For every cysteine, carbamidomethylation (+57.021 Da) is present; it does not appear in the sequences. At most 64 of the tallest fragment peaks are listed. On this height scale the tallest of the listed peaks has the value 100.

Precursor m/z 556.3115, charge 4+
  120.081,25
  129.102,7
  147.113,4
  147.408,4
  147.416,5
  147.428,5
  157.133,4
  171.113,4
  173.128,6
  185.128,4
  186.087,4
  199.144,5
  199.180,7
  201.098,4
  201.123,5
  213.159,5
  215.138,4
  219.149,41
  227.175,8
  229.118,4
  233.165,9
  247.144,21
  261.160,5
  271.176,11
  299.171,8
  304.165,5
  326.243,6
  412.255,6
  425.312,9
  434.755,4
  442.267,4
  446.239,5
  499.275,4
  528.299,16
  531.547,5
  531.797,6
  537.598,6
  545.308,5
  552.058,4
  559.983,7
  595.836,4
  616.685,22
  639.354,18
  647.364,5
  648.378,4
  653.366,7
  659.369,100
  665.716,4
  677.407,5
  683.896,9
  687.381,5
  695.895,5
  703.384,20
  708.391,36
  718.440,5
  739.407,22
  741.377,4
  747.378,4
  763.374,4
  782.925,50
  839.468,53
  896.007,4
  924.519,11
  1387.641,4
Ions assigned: 147.113: y1+ +K; 595.836: y11++; 639.354: y12++ +S; 695.895: y13++ +I; 739.407: y14++ +S; 782.925: y15++ +S; 839.468: y16++ +L; 559.983: y16+++; 896.007: y17++ +L; 924.519: y18++ +G; 616.685: y18+++; 659.369: y20+++ +GA; 708.391: y21+++ +F; 531.547: y21++++; 247.144: b2+ +VF; 304.165: b3+ +G; 545.308: b6+ +AGL; 129.102: y1-H2O+; 201.123: y2-NH3+; 687.381: y13-NH3++; 219.149: a2+; 552.058: precursor-NH3++++; 157.133: int AL-CO; 171.113: int GL; 185.128: int AL; 186.087: int GAG; 199.180: int LL-CO; 227.175: int LL; 299.171: int GAGL; 120.081: imm(F); 531.797: y21++++ isotope
Match: VFGAGLLSSISELKHALSGHAK
Certainty: 0.99
Not ruled out: none
Calculated monoisotopic mass: 2221.2219 Da; Mass error: -2.3 ppm; Share of listed intensity explained: 71%; Bonds covered: 12 of 21

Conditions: Experimental condition: run type: standard. Dissociation method: HCD. The peptides are synthetic standards.